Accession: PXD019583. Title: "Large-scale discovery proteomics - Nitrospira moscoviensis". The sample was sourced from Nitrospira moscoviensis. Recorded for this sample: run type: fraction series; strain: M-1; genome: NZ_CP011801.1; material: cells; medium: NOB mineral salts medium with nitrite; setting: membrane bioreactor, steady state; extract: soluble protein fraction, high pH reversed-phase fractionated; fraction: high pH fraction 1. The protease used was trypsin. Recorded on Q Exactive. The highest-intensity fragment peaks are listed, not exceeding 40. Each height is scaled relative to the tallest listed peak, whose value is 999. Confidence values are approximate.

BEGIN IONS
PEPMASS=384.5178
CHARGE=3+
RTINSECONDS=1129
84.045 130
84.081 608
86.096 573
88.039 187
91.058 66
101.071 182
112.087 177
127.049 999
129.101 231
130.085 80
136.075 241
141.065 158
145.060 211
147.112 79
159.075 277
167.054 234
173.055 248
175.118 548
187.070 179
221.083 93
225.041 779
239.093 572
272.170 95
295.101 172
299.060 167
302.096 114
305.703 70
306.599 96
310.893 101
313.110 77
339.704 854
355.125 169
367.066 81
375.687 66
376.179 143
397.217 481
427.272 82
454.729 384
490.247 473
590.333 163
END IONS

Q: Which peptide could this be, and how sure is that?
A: GDADDAYIRR, secure

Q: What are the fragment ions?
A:
y5^2	339.704
Imm-L/I	86.096
y1	175.118
y6^2	397.217
y8^2	490.247
y7^2	454.729
int DA-CO	159.075
b2	173.055
Imm-Y	136.075
a2	145.060
Imm-D	88.039
int DA	187.070
Imm-R-NH3	112.087
y4-NH3	590.333
int DAD	302.096
y3-NH3	427.272

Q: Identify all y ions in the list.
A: y1, y5, y6, y7 and y8.

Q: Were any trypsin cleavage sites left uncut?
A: Cleavage was missed after R9, for a total of 1.